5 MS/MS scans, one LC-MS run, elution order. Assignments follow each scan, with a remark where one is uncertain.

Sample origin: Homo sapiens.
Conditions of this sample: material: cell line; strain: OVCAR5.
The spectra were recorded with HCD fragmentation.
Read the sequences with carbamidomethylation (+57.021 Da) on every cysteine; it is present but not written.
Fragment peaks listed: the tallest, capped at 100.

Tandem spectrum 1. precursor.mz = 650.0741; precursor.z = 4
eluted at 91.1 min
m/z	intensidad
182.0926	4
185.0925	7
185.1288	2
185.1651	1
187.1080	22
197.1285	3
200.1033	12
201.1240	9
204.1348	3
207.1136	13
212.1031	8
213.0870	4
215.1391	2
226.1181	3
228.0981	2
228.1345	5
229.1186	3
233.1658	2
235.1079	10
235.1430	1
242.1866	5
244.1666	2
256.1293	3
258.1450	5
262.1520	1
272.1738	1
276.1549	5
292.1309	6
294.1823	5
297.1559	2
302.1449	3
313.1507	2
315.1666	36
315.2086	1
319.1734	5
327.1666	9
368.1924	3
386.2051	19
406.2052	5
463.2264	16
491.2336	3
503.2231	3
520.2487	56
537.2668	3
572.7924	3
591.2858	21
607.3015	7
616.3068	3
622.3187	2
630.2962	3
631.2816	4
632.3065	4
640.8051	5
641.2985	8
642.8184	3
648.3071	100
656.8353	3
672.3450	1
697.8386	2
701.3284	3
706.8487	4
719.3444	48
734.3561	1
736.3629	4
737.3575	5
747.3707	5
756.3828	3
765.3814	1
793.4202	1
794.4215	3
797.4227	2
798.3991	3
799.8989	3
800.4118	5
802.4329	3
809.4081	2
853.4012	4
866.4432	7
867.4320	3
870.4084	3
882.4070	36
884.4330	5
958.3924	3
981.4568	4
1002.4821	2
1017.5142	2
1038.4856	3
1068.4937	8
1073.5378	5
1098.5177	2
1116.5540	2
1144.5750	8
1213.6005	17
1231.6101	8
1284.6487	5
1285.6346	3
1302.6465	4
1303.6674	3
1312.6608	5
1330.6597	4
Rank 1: SVQAPSYGARPVSSAASVYAGAGGSGSR - almost certain
Residues whose order the peaks leave open: S1-V2, P5-Y7, G8-R10, P11-V18, S27-R28
Peaks accounted for:
int(PS): 185.0925
b2: 187.1080
int(PV): 197.1285
int(QA): 200.1033
int(YA-CO): 207.1136
int(VQ): 228.1345
int(YA): 235.1079
int(APS): 256.1293
int(ASV): 258.1450
y2: 262.1520
int(YGA): 292.1309
b3-H2O: 297.1559
y3-NH3: 302.1449
b3: 315.1666
y3: 319.1734
b4-H2O: 368.1924
b4: 386.2051
y4: 406.2052
y5: 463.2264
y6-NH3: 503.2231
y6: 520.2487
y7: 591.2858
y21+++: 622.3187
y8-H2O: 630.2962
y8-NH3: 631.2816
y8: 648.3071
y9-H2O: 701.3284
y9: 719.3444
b16-H2O++: 756.3828
b17-H2O++: 799.8989
y10: 882.4070
b10: 1017.5142

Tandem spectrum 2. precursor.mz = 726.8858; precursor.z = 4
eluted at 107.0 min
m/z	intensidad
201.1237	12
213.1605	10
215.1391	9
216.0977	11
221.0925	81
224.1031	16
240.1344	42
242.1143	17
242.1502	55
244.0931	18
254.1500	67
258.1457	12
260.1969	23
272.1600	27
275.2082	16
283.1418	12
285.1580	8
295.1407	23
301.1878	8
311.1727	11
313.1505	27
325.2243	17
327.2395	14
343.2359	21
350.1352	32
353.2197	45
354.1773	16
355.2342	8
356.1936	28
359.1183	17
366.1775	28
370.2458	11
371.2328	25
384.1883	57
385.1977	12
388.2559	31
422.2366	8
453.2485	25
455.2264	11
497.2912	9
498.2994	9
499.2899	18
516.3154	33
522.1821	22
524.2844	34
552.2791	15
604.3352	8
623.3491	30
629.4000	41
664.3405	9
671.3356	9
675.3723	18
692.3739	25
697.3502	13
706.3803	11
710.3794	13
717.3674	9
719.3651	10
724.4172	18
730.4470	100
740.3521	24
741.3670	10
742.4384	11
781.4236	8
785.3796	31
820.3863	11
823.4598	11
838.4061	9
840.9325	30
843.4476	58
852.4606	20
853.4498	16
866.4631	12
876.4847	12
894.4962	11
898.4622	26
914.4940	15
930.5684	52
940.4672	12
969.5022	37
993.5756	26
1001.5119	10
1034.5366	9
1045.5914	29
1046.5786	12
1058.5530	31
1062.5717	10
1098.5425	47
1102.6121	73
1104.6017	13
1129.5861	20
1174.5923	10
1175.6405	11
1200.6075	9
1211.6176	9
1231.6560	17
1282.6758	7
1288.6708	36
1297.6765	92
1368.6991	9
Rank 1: ISAASFLQ[Deamidated]DLIHRYGEGDSLTLQQLK - more likely than not; else ISAASFLQDLIHRYGEGDSLTLQQLK isolated at M+1 - less likely
Peaks accounted for for the first candidate:
b2: 201.1237
int(GEG): 244.0931
b3-H2O: 254.1500
y2: 260.1969
b3: 272.1600
int(YGE): 350.1352
int(GEGD): 359.1183
y3-H2O: 370.2458
y3-NH3: 371.2328
y3: 388.2559
y4-NH3: 499.2899
y4: 516.3154
y5: 629.4000
y13-H2O++: 717.3674
y6: 730.4470
y8: 930.5684
y9: 1045.5914
y10: 1102.6121
y11: 1231.6560
y12: 1288.6708
b12: 1297.6765

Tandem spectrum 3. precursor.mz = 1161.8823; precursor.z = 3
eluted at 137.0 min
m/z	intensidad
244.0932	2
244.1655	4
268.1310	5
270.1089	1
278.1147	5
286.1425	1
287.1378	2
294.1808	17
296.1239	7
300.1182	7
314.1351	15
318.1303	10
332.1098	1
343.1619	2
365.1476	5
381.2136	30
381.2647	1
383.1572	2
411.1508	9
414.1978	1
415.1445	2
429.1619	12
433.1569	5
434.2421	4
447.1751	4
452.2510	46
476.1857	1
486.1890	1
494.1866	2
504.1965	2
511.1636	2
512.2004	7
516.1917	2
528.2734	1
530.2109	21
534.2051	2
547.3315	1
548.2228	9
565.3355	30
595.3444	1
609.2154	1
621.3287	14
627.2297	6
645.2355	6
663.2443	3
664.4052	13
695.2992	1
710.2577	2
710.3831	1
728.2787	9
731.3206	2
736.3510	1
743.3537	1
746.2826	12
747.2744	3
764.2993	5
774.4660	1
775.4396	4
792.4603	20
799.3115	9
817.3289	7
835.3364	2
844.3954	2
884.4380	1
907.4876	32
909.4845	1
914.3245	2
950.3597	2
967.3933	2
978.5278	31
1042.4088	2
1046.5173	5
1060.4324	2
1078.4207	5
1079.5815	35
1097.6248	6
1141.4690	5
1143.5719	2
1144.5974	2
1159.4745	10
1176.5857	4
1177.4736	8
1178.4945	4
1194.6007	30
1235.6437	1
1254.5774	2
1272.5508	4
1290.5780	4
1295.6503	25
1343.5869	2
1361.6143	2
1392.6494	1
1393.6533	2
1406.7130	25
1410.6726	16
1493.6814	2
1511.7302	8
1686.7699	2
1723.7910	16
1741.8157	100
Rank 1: [Acetyl]-SGLVTFQAFIDFMSRETTDTDTADQVIASFK - highly likely
Residues whose order the peaks leave open: S1-R15, E16-T17, F30-K31
Peaks accounted for:
int(DQ): 244.0932
y2: 294.1808
int(TTD-H2O): 300.1182
int(TTD): 318.1303
int(DTD): 332.1098
int(DQV): 343.1619
y3: 381.2136
int(ADQV): 414.1978
int(TDTD): 433.1569
y4-H2O: 434.2421
int(ETTD): 447.1751
y4: 452.2510
y5: 565.3355
y6: 664.4052
y7-NH3: 775.4396
y7: 792.4603
y8: 907.4876
y9: 978.5278
y10: 1079.5815
y11-H2O: 1176.5857
y11: 1194.6007
y12: 1295.6503
y13-NH3: 1393.6533
y13: 1410.6726
y14: 1511.7302
y16-H2O: 1723.7910
y16: 1741.8157

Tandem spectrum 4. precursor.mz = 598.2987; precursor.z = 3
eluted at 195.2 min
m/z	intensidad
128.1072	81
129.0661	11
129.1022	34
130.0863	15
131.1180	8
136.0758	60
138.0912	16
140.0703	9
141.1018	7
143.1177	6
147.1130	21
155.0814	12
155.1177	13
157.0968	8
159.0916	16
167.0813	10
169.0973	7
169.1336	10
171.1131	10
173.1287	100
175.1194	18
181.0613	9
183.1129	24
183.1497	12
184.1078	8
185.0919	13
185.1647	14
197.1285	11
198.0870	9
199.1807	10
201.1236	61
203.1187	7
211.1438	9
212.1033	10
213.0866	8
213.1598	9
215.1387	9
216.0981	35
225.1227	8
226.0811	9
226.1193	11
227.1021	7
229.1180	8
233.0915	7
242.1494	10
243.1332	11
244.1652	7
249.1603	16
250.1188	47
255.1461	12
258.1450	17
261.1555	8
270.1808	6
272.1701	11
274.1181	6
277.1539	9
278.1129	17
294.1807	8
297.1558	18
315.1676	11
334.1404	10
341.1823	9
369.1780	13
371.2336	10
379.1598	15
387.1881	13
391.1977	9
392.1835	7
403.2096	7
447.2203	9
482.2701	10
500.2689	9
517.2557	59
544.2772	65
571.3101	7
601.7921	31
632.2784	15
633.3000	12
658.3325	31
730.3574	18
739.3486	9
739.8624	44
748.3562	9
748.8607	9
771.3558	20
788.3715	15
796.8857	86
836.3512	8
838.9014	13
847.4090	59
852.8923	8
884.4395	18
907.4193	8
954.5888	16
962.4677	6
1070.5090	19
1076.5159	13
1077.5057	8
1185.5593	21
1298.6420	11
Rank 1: VTNYLDWIRDNMRP - almost certain
Residues whose order the peaks leave open: W7-I8, R13-P14
Peaks accounted for:
imm(Y): 136.0758
imm(W): 159.0916
a2: 173.1287
b2-H2O: 183.1129
int(TN-H2O): 198.0870
b2: 201.1236
int(TN): 216.0981
int(LD): 229.1180
int(YL-CO): 249.1603
int(NY-CO): 250.1188
y2-NH3: 255.1461
y2: 272.1701
int(YL): 277.1539
int(NY): 278.1129
b3-H2O: 297.1558
b3: 315.1676
int(TNY): 379.1598
int(NYL): 391.1977
int(YLD): 392.1835
y3: 403.2096
y4: 517.2557
y8++: 544.2772
y9++: 601.7921
y5: 632.2784
y10++: 658.3325
y11++: 739.8624
y6-NH3: 771.3558
y6: 788.3715
y12++: 796.8857
y13-NH3++: 838.9014
y13++: 847.4090
y7-NH3: 884.4395
y8-NH3: 1070.5090
y9-NH3: 1185.5593
y10-NH3: 1298.6420

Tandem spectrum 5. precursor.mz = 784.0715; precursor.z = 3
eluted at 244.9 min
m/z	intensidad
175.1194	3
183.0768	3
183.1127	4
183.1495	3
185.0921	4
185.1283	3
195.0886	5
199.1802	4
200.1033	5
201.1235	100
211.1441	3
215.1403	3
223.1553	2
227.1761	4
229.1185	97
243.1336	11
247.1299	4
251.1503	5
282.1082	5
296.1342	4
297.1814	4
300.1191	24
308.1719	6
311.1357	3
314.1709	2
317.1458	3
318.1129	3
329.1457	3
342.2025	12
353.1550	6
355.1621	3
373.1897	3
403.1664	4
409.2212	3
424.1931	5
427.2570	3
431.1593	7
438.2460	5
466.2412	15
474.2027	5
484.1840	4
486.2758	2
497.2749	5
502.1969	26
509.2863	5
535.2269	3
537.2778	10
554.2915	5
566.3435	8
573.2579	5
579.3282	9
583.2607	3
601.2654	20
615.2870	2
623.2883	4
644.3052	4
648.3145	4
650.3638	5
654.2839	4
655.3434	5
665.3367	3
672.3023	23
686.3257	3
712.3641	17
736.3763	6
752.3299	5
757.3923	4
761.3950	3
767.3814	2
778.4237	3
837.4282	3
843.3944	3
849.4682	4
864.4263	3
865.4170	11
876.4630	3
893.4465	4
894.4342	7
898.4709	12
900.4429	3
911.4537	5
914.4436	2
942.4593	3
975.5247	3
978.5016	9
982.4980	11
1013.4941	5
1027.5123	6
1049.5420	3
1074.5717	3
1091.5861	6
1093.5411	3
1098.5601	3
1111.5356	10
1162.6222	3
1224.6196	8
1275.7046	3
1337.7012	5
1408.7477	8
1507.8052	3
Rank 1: DLLPSDMAVALLEAQAGTGHIID - almost certain
Residues whose order the peaks leave open: D1-L2, P4-A8, Q15-A16, H20-I21, I22-D23
Peaks accounted for:
int(LP-CO): 183.1495
int(PS): 185.0921
int(AL): 185.1283
int(GH): 195.0886
int(LL-CO): 199.1802
int(AQ): 200.1033
a2: 201.1235
int(LP): 211.1441
int(LE-CO): 215.1403
int(HI-CO): 223.1553
int(LL): 227.1761
b2: 229.1185
int(LE): 243.1336
y2: 247.1299
int(HI): 251.1503
int(PSD-H2O): 282.1082
int(TGH): 296.1342
int(PSD): 300.1191
int(GHI): 308.1719
int(EAQ-H2O): 311.1357
int(LEA): 314.1709
int(DMA): 318.1129
int(EAQ): 329.1457
b3: 342.2025
int(GTGH): 353.1550
int(MAVA): 373.1897
int(TGHI): 409.2212
int(ALLE): 427.2570
int(PSDM): 431.1593
y4: 497.2749
int(PSDMA): 502.1969
y5: 554.2915
int(PSDMAV): 601.2654
y6: 655.3434
y7: 712.3641
b8: 843.3944
y9-H2O: 893.4465
y9-NH3: 894.4342
y9: 911.4537
b9: 942.4593
y10: 982.4980
b10: 1013.4941
y11-H2O: 1093.5411
y11: 1111.5356
y12: 1224.6196
y13: 1337.7012
y14: 1408.7477
y15: 1507.8052